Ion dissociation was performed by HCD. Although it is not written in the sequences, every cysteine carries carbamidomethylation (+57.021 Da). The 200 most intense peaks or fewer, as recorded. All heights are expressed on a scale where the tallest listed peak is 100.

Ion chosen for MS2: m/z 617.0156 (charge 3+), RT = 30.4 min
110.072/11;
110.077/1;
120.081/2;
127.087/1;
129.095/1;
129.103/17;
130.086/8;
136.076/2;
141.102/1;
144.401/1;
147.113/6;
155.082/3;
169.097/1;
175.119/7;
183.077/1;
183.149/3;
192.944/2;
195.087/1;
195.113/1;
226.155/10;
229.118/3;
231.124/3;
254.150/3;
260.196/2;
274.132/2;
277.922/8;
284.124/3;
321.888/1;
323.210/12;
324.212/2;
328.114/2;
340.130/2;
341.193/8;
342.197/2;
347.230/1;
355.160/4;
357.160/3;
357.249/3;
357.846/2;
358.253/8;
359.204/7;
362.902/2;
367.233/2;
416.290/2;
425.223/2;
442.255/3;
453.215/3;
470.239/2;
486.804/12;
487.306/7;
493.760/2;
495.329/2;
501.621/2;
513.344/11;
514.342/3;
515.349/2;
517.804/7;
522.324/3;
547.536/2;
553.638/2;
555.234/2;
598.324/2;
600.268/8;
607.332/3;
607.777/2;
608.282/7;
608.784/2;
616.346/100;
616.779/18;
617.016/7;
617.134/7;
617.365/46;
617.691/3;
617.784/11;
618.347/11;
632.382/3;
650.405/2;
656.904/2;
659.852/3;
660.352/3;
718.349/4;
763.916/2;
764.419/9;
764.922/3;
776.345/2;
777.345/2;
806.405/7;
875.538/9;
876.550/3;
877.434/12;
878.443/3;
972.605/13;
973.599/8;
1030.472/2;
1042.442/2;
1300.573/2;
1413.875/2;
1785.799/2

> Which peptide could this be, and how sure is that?
PPKPGEAEAPPKHPGVLK [very high, 99%]

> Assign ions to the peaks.
110.072 [Imm-H] | 129.103 [y1-H2O] | 130.086 [y1-NH3] | 147.113 [y1] | 195.113 [b2] | 254.150 [internal PGV] | 260.196 [y2] | 284.124 [internal PGE] | 323.210 [b3] | 324.212 [b3 13C] | 355.160 [internal PGEA] | 367.233 [internal PGVL] | 416.290 [y4] | 486.804 [y9++] | 487.306 [y9++ 13C] | 513.344 [y5] | 522.324 [y10++] | 617.016 [parent+++] | 650.405 [y6] | 659.852 [b13-H2O++] | 660.352 [b13-NH3++] | 763.916 [y15++] | 806.405 [b8] | 875.538 [y8] | 877.434 [b9] | 878.443 [b9 13C] | 972.605 [y9]

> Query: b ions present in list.
b2, b3, b8 and b9.

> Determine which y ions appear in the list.
y1, y2, y4, y5, y6, y8, y9, y10 and y15.

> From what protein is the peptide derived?
BAG family molecular chaperone regulator 3 (BAG3, O95817), residues 407 to 424.

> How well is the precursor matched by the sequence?
The calculated value is m/z 617.0159, and the resulting error is -0.4 ppm.